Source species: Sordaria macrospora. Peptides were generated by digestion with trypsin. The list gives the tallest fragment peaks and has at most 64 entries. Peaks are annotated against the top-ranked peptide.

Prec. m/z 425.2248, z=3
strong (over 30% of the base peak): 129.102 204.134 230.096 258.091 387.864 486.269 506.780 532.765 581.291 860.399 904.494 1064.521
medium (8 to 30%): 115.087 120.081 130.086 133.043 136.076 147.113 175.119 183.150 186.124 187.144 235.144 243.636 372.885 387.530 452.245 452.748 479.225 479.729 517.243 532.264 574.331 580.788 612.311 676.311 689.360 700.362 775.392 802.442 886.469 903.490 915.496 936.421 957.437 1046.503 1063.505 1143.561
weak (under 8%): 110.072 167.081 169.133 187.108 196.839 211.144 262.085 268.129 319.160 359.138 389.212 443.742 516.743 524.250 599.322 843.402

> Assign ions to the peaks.
147.113 (y1 +K) | 204.134 (y2 +G) | 319.160 (y3 +N[Deamidated]) | 574.331 (y5 +RV) | 689.360 (y6 +D) | 802.442 (y7 +I) | 903.490 (y8 +T) | 452.245 (y8^2) | 532.264 (y9^2 +C[Carbamidomethyl]) | 580.788 (y10^2 +P) | 387.530 (y10^3) | 211.144 (b2 +IP) | 129.102 (y1-18) | 130.086 (y1-17) | 186.124 (y2-18) | 187.108 (y2-17) | 886.469 (y8-17) | 1046.503 (y9-17) | 183.150 (a2) | 359.138 (internal PC[Carbamidomethyl]T) | 486.269 (internal TIDR) | 133.043 (immonium C(cam))

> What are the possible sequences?
IPC[Carbamidomethyl]TIDRVN[Deamidated]GK
Confidence in the match: 0.99
Alternative assignments: none